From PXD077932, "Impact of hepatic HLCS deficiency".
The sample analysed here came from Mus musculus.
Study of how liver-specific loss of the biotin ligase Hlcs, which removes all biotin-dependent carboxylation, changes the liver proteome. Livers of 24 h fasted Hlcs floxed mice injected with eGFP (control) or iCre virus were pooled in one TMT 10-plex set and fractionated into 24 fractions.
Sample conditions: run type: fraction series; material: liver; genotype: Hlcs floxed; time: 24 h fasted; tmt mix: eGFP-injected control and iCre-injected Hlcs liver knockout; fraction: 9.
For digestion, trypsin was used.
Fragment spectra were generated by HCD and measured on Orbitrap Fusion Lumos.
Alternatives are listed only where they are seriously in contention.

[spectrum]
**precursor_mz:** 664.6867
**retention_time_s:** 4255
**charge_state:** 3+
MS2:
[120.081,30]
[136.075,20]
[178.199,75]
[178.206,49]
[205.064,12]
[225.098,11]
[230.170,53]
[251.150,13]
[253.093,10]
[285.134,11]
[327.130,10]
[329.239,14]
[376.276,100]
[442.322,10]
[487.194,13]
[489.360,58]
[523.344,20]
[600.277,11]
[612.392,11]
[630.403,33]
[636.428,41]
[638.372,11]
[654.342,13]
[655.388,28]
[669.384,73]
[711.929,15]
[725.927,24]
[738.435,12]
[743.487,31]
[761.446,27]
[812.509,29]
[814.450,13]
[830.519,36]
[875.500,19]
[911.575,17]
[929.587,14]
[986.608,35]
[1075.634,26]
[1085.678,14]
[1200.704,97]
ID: M(ox)GLSDFHIPDNLFLK(tmt) (prob. 0.85); else none of these (prob. 0.15)
Calculated monoisotopic mass: 1991.0389 Da; Intensity explained: 30%; Bonds covered: 5 of 14; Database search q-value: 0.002; From protein: Apolipoprotein B-100 (Apob, E9Q414); Species: Mus musculus; Measured neutral mass: 1991.038 Da; Order taken from the database: M1-G2, L3-I8, P9-L12
Fragment annotation: 120.08 (immonium F), 205.06 (b2), 230.17 (tag ion), 327.13 (int. PDN), 376.28 (y1), 487.19 (int. SDFH), 489.36 (y2), 636.43 (y3), 1075.63 (y7)